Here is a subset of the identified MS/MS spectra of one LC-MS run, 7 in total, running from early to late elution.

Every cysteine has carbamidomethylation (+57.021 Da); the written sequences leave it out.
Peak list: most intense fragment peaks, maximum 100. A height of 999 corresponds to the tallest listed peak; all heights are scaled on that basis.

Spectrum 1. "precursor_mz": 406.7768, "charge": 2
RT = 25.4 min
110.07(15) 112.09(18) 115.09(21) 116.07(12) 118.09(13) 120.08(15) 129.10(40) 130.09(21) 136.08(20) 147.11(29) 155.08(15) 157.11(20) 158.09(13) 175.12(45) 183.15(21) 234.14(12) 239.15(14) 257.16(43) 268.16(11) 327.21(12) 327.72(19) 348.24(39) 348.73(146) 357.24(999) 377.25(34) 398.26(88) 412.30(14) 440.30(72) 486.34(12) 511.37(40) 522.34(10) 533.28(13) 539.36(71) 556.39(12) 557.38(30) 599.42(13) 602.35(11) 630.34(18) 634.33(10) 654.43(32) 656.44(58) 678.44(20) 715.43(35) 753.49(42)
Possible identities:
1. RGLLVRV - 0.99
Ions assigned:
- 112.09: Imm-R-NH3
- 118.09: y1
- 257.16: y2-NH3
- 327.21: b3
- 348.24: b6^2
- 398.26: parent-NH3^2
- 412.30: a4
- 440.30: b4
- 486.34: y4
- 511.37: a5
- 522.34: b5-NH3
- 539.36: b5
- 599.42: y5
- 656.44: y6
- 678.44: b6-NH3

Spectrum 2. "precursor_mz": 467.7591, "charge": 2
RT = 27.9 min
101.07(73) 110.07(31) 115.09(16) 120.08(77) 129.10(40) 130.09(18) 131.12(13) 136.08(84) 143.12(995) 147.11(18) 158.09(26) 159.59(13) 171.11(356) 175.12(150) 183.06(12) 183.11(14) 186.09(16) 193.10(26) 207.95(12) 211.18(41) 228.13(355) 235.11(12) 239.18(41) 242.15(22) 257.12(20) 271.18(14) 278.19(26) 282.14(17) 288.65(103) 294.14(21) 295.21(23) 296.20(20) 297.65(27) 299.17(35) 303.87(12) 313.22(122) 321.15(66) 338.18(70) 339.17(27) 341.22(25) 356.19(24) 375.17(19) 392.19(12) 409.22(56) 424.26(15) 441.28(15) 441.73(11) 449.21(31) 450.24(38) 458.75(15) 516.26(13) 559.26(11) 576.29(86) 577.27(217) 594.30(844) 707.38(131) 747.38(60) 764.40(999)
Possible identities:
1. GLGLQGAYR - 0.99
Ions assigned:
- 101.07: Imm-Q
- 136.08: Imm-Y
- 143.12: a2
- 158.09: y1-NH3
- 171.11: b2
- 175.12: y1
- 186.09: int(QG)
- 228.13: b3
- 235.11: int(AY)
- 242.15: int(LQ)
- 257.12: int(QGA)
- 297.65: y5^2
- 299.17: int(GLQ)
- 313.22: a4
- 321.15: y2-NH3
- 338.18: y2
- 341.22: b4
- 356.19: int(GLQG)
- 392.19: y3-NH3
- 409.22: y3
- 449.21: y4-NH3
- 458.75: parent-H2O^2
- 577.27: y5-NH3
- 594.30: y5
- 707.38: y6
- 747.38: y7-NH3
- 764.40: y7

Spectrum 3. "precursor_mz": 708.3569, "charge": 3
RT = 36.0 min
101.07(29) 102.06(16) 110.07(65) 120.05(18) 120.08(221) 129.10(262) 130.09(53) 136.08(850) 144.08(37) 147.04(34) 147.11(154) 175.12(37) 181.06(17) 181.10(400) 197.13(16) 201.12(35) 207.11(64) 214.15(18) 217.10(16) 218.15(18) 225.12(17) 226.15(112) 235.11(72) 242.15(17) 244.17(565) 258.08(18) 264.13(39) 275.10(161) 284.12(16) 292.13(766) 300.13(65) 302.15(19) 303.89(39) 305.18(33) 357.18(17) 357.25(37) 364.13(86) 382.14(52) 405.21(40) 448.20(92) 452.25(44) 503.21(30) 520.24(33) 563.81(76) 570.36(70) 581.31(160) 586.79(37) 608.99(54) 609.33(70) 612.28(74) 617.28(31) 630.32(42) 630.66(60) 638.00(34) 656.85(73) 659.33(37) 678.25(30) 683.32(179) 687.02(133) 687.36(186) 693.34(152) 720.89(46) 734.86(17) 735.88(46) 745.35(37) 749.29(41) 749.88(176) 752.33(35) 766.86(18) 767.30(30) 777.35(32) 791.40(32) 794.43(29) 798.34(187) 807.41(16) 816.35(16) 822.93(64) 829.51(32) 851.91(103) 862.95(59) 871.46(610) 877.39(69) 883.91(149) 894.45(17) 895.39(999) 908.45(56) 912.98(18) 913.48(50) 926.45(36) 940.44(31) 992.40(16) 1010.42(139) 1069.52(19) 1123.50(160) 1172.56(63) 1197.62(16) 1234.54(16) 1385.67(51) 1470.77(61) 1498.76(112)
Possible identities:
1. FSM[+15.9949]PGFKGEGREVDVNLPK - 0.99
Ions assigned:
- 102.06: Imm-E
- 120.08: Imm-F
- 129.10: y1-H2O
- 130.09: y1-NH3
- 147.11: y1
- 207.11: a2
- 217.10: b2-H2O
- 226.15: y2-H2O
- 235.11: b2
- 244.17: y2
- 302.15: int(PGF)
- 357.25: y3
- 364.13: b3-H2O
- 382.14: b3
- 563.81: y10^2
- 570.36: y5
- 581.31: y16^3
- 630.32: y17^3
- 630.66: y17^3 isotope
- 656.85: y12^2
- 659.33: y18^3
- 687.02: parent-CH4SO^3
- 687.36: parent-CH4SO^3 isotope
- 720.89: y13^2
- 777.35: b14^2
- 794.43: y14^2
- 822.93: y15^2
- 862.95: y16-NH3^2
- 871.46: y16^2
- 883.91: b16^2
- 940.44: b17^2

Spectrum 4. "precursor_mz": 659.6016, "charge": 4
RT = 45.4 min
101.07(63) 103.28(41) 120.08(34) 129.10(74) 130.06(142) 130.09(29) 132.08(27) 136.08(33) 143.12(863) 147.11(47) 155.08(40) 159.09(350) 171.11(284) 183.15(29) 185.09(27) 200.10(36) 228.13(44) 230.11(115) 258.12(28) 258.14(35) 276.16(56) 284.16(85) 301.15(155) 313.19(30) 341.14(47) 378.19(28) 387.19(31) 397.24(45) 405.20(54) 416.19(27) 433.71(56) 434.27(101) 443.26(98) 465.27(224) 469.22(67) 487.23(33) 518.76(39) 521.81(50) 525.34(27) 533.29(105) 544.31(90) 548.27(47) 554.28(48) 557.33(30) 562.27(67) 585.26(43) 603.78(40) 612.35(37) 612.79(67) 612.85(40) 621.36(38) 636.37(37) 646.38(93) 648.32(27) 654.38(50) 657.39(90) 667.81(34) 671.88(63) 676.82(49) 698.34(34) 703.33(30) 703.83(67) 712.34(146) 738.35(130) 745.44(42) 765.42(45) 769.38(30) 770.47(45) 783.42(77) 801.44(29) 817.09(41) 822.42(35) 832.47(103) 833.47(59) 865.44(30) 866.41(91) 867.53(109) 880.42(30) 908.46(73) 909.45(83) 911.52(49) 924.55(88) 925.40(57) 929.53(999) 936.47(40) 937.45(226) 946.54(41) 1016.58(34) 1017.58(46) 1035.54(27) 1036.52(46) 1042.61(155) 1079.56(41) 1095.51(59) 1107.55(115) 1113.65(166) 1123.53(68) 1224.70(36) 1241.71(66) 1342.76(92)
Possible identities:
1. AVGPSRAPGDQAWTQALPSVIKEEK - 0.99
Ions assigned:
- 101.07: Imm-Q
- 129.10: y1-H2O
- 130.09: y1-NH3
- 143.12: a2
- 147.11: y1
- 155.08: int(GP)
- 159.09: Imm-W
- 171.11: b2
- 185.09: int(PS)
- 200.10: int(QA)
- 228.13: b3
- 230.11: int(TQ)
- 258.12: int(AW)
- 258.14: y2-H2O
- 276.16: y2
- 284.16: int(PSV)
- 301.15: int(TQA)
- 313.19: int(QAL)
- 341.14: int(APGD)
- 387.19: y3-H2O
- 397.24: int(LPSV)
- 405.20: y3
- 416.19: int(WTQ)
- 465.27: y8^2
- 487.23: int(QAWT)
- 518.76: b11^2
- 521.81: y9^2
- 525.34: int(PSVIK)
- 533.29: y4
- 554.28: b12^2
- 557.33: y10^2
- 612.35: y11-H2O^2
- 612.85: y11-NH3^2
- 621.36: y11^2
- 646.38: y5
- 654.38: int(PSVIKE)
- 671.88: y12^2
- 745.44: y6
- 822.42: y23^3
- 832.47: y7
- 908.46: b10
- 909.45: b10 isotope
- 911.52: y8-H2O
- 929.53: y8
- 1036.52: b11
- 1042.61: y9
- 1079.56: a12
- 1107.55: b12
- 1113.65: y10
- 1241.71: y11
- 1342.76: y12

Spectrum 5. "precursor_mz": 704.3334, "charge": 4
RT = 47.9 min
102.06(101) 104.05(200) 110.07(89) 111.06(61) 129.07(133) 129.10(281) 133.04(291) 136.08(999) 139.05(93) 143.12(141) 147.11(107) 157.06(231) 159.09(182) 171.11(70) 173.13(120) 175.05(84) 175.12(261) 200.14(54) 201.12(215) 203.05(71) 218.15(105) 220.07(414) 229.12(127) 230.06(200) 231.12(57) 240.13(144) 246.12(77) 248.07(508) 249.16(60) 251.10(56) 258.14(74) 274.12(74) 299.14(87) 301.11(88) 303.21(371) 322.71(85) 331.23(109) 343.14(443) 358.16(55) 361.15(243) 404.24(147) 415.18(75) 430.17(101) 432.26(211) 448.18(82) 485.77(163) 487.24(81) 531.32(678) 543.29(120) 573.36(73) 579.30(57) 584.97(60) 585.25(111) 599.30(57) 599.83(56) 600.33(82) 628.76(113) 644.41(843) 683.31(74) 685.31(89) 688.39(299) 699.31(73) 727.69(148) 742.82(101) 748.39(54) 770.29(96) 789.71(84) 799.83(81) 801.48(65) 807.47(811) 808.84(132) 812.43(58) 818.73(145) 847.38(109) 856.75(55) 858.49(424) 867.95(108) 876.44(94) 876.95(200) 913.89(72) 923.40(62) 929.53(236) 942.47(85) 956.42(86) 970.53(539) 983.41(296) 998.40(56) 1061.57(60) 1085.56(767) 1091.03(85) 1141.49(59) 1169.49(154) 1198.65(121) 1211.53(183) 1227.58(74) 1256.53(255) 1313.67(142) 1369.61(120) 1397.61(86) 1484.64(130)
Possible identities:
1. CSLSWGRPQEDGGADIDYYIVEKR - 0.99
Ions assigned:
- 102.06: Imm-E
- 129.07: int(GA)
- 133.04: a1
- 136.08: Imm-Y
- 159.09: Imm-W
- 173.13: int(SL-CO)
- 175.12: y1
- 201.12: int(SL)
- 220.07: a2
- 229.12: int(DI)
- 230.06: b2-H2O
- 240.13: int(EK-H2O)
- 246.12: int(SW-CO)
- 248.07: b2
- 258.14: int(EK)
- 274.12: int(SW)
- 301.11: int(DGGA)
- 303.21: y2
- 322.71: y5^2
- 343.14: b3-H2O
- 361.15: b3
- 404.24: y6^2
- 415.18: int(ADID)
- 430.17: b4-H2O
- 432.26: y3
- 448.18: b4
- 485.77: y7^2
- 487.24: int(SWGR)
- 531.32: y4
- 543.29: y8^2
- 599.83: y9^2
- 600.33: y9^2 isotope
- 644.41: y5
- 727.69: y19^3
- 789.71: y20^3
- 799.83: b15-H2O^2
- 807.47: y6
- 808.84: b15^2
- 818.73: y21^3
- 847.38: b7
- 913.89: b17-H2O^2
- 970.53: y7
- 1085.56: y8
- 1091.03: y19^2
- 1198.65: y9
- 1227.58: y21^2
- 1313.67: y10

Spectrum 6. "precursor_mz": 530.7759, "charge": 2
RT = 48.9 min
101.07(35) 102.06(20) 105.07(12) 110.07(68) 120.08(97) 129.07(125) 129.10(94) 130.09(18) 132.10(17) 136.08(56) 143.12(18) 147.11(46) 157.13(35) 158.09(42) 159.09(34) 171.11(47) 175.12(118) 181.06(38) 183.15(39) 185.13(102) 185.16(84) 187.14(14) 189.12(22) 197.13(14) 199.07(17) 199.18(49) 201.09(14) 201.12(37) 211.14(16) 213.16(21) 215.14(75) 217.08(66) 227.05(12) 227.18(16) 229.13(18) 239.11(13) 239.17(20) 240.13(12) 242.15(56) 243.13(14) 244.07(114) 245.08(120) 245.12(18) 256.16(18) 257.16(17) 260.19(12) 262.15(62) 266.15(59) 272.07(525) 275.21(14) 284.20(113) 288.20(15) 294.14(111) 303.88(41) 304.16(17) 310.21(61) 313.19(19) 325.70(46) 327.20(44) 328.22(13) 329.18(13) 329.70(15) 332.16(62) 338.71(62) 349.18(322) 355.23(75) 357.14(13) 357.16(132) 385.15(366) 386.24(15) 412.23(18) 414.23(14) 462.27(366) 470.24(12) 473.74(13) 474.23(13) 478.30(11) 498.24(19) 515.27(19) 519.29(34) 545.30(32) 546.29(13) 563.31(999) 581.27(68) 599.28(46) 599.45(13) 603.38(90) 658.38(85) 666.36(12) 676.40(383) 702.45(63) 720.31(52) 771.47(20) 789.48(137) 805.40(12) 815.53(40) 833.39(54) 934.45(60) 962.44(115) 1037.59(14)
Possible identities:
1. [-17.0265]-QCLLTLSSR - 0.99
Ions assigned:
- 101.07: Imm-Q
- 158.09: y1-NH3
- 175.12: y1
- 187.14: int(LT-CO)
- 197.13: int(LT-H2O)
- 199.18: int(LL-CO)
- 201.12: int(LS)
- 215.14: int(LT)
- 227.18: int(LL)
- 244.07: a2
- 245.12: y2-NH3
- 262.15: y2
- 272.07: b2
- 310.21: int(LLT-H2O)
- 328.22: int(LLT)
- 329.70: y6-H2O^2
- 332.16: y3-NH3
- 349.18: y3
- 357.16: a3
- 385.15: b3
- 386.24: y7-H2O^2
- 462.27: y4
- 470.24: a4
- 498.24: b4
- 545.30: y5-H2O
- 546.29: y5-NH3
- 563.31: y5
- 581.27: b5-H2O
- 599.28: b5
- 658.38: y6-H2O
- 676.40: y6
- 771.47: y7-H2O
- 789.48: y7

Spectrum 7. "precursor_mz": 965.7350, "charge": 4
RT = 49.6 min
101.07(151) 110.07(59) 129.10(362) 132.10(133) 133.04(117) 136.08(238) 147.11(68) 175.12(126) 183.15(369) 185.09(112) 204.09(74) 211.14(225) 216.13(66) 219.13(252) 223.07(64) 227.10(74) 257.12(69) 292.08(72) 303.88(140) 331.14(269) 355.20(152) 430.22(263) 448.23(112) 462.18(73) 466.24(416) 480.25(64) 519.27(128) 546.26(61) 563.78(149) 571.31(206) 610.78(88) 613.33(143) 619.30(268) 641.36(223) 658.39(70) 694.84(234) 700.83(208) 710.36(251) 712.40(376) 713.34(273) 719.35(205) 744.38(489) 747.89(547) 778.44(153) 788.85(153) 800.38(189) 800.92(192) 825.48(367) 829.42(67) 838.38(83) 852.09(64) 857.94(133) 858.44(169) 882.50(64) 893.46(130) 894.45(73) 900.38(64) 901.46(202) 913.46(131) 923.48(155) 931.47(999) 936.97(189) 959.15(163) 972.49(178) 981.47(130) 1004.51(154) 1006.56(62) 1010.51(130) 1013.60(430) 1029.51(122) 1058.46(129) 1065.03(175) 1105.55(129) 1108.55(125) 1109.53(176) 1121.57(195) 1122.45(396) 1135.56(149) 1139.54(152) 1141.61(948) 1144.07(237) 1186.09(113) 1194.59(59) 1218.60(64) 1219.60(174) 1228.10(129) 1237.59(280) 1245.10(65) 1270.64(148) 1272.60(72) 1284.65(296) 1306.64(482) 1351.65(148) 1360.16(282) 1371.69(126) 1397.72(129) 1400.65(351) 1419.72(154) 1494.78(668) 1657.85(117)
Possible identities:
1. SKVGGTKPAGGDFGEVLNSAANASATTTEPLPEKTQESL - 0.98
Ions assigned:
- 101.07: Imm-Q
- 132.10: y1
- 216.13: b2
- 219.13: y2
- 257.12: int(AAN)
- 355.20: b4-NH3
- 466.24: y8^2
- 519.27: b12-H2O^2
- 571.31: y10^2
- 641.36: b7-NH3
- 658.39: b7
- 694.84: b15^2
- 710.36: b23^3
- 713.34: int(PEKTQE)
- 744.38: b16^2
- 800.92: b17^2
- 857.94: b18^2
- 858.44: b18^2 isotope
- 901.46: b19^2
- 913.46: y8-H2O
- 931.47: y8
- 936.97: b20^2
- 972.49: b21^2
- 1029.51: b22^2
- 1065.03: b23^2
- 1108.55: b24^2
- 1135.56: b25-NH3^2
- 1141.61: y10
- 1144.07: b25^2
- 1186.09: b26-NH3^2
- 1194.59: b26^2
- 1228.10: y24-NH3^2
- 1245.10: b27^2
- 1270.64: y11
- 1351.65: b29-NH3^2
- 1360.16: b29^2
- 1371.69: y12

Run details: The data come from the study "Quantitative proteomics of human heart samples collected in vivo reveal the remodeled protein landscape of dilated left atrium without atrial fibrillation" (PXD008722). In terms of species, the sample is from Homo sapiens. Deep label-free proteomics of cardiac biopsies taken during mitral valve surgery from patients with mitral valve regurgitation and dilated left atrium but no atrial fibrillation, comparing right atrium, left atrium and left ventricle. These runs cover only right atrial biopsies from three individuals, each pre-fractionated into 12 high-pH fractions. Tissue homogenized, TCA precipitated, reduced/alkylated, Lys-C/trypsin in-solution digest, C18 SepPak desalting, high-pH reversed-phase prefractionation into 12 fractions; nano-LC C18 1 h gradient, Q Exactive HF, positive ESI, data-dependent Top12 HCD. The sample: material: right atrium biopsy; clinical group: mitral valve regurgitation; fraction: 2. Digestion enzyme: trypsin. Frag. method: HCD.